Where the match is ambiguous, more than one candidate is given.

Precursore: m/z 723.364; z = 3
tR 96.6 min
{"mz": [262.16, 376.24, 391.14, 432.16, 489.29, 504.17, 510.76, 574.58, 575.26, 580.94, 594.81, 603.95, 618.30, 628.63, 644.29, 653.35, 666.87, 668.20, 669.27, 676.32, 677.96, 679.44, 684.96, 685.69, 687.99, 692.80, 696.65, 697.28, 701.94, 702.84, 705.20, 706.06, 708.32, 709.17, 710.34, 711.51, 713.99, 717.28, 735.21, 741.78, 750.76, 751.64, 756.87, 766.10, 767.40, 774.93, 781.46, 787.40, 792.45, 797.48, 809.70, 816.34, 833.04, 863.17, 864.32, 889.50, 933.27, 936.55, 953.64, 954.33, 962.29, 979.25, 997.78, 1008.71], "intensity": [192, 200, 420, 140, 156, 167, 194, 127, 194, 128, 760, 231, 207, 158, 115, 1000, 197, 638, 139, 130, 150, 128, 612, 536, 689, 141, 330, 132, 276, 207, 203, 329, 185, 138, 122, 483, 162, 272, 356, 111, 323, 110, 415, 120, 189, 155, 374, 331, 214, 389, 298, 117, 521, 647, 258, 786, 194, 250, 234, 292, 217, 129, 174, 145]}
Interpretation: [TMT6plex]-YFQPPASWVQC[Carbamidomethyl]ALESR
Match confidence: 0.99
Close rivals: none in contention
Molecular formula: C96[13C]4H147N24[15N]O27S
Share of listed intensity explained: 43%
Bonds covered: 10 of 15
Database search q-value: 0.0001
Protein: 60S ribosomal export protein NMD3 (Nmd3, Q99L48)
Residues: 61-76
Neutral mass: 2167.070 Da
Residues whose order the peaks leave open: Y1-Q3, P4-A6, S15-R16
Ion assignments: y2 at 262.16, y3 at 391.14, y4 at 504.17, y9++ at 574.58, y5 at 575.26, b8-H2O++ at 594.81, b8++ at 603.95, y10++ at 618.30, b9++ at 653.35, b3 at 668.20, b3 isotope at 669.27, y6 at 735.21, y13++ at 750.76, b11++ at 797.48, b12++ at 833.04, y7 at 863.17, y7 isotope at 864.32, b13++ at 889.50, b6 at 933.27, y8 at 962.29

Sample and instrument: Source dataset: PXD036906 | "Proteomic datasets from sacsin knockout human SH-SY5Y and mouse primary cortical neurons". The sample was obtained from Mus musculus. Lysates acetone precipitated, reduced, alkylated, trypsin digested, TMT labelled and mixed, high pH reversed-phase fractionated into 24 concatenated fractions; nanoLC C18 on Orbitrap Fusion Lumos in SPS-MS3 mode. Enzymatic digestion was performed using trypsin. Note that fragmentation was by CID. Low-resolution MS/MS; allow 0.5 m/z on fragment masses.